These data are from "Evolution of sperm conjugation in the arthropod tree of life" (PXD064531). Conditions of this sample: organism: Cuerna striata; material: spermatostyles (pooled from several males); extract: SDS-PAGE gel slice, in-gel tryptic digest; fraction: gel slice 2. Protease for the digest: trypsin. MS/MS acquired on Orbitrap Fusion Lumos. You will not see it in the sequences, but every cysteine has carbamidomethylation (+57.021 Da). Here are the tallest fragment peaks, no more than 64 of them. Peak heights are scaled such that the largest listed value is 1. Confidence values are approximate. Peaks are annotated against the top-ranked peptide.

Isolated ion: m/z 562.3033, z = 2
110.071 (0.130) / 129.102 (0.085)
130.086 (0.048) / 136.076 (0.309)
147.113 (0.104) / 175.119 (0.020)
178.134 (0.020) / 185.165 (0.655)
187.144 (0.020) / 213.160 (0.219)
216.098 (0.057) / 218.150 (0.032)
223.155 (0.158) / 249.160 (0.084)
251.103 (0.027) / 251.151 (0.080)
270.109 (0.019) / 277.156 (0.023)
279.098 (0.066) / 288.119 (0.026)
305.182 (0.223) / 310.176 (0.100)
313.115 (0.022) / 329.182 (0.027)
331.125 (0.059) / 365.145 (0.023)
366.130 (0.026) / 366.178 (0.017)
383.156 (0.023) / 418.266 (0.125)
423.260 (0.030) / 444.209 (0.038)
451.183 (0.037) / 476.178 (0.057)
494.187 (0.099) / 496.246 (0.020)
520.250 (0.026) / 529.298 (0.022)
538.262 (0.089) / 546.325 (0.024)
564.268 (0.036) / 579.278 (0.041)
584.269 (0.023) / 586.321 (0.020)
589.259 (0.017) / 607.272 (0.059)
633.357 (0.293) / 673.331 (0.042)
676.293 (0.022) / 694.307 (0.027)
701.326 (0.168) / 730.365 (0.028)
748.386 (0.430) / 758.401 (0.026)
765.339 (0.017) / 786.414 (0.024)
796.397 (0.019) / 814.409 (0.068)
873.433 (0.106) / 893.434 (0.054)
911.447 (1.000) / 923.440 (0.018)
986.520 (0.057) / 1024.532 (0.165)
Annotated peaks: 147.113 y1+, 218.150 y2+, 305.182 y3+, 418.266 y4+, 546.325 y5+, 633.357 y6+, 748.386 y7+, 911.447 y8+, 1024.532 y9+, 213.160 b2+, 129.102 y1-H2O+, 130.086 y1-NH3+, 529.298 y5-NH3+, 366.178 y7-NH3++, 893.434 y8-H2O+, 185.165 a2+, 216.098 SQ internal, 249.160 LY-CO internal, 251.103 YN(deam)-CO internal, 277.156 LY internal, 279.098 YN(deam) internal, 313.115 N(deam)SQ-H2O internal, 329.182 SQI internal, 331.125 N(deam)SQ internal, 366.130 YN(deam)S internal, 444.209 N(deam)SQI internal, 494.187 YN(deam)SQ internal, 136.076 imm(Y)
Top candidate: VLYN(deam)SQISAK [99%]
Modified residues: deamidation on N4; Error: -0.0 ppm; Explained intensity: 72%; Cleavages seen: 9 of 9; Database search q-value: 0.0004; From protein: DUF4773 domain-containing protein (g.30319, A0A1B6H059); Observed mass: 1122.592 Da; Stretches of unproven order: none